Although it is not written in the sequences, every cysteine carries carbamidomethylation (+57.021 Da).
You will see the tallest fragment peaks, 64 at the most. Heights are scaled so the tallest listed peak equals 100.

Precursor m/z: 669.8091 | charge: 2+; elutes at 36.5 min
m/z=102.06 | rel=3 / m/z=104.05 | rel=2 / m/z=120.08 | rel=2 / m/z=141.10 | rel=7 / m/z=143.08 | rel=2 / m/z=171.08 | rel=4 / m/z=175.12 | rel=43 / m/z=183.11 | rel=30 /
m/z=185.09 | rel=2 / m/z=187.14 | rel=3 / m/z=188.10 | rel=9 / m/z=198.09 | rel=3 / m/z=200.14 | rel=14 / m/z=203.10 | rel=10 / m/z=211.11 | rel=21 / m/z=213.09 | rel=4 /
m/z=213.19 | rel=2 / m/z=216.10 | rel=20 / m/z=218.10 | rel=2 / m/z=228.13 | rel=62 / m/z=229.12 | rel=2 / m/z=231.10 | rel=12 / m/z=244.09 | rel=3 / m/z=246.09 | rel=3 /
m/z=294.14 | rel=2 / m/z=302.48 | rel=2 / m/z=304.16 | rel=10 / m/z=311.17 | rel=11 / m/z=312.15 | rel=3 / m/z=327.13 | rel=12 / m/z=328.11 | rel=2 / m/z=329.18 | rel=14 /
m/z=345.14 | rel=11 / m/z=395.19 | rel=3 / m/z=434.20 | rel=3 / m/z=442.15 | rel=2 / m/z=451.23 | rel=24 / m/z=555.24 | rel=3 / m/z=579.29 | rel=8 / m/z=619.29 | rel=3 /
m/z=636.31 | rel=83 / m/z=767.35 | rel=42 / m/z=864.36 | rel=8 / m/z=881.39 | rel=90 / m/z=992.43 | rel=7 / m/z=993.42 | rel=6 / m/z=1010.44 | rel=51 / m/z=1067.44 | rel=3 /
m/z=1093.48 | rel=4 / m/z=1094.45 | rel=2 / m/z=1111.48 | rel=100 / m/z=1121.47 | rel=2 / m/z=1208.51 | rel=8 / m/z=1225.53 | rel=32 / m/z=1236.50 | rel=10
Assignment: INTENMGQFER
Assignment confidence: 0.99
Elemental formula: C55H87N17O20S | Theoretical neutral mass: 1337.6034 Da | Share of listed intensity explained: 90% | Backbone bonds with an ion: 10 of 10 | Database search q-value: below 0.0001 | Precursor neutral mass: 1337.604 Da
Assigned peaks: 175.12: y1, 304.16: y2, 451.23: y3, 579.29: y4, 636.31: y5, 767.35: y6, 881.39: y7, 1010.44: y8, 1111.48: y9, 1225.53: y10, 228.13: b2, 329.18: b3, 434.20: y3-NH3, 619.29: y5-NH3, 864.36: y7-NH3, 992.43: y8-H2O, 993.42: y8-NH3, 1094.45: y9-NH3, 1208.51: y10-NH3, 211.11: b2-NH3, 311.17: b3-H2O, 312.15: b3-NH3, 555.24: b5-NH3, 200.14: a2, 188.10: internal NT-CO, 198.09: internal NT-H2O, 203.10: internal TE-CO, 213.09: internal TE-H2O, 216.10: internal NT, 218.10: internal NM-CO, 231.10: internal TE, 244.09: internal EN, 246.09: internal NM, 327.13: internal NTE-H2O, 345.14: internal NTE, 102.06: imm(E), 104.05: imm(M), 120.08: imm(F)

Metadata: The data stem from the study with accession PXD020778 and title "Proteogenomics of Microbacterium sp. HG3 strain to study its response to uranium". The biological source of the sample is Microbacterium sp. Protease for the digest: trypsin. Mass spectrometer: Q Exactive HF.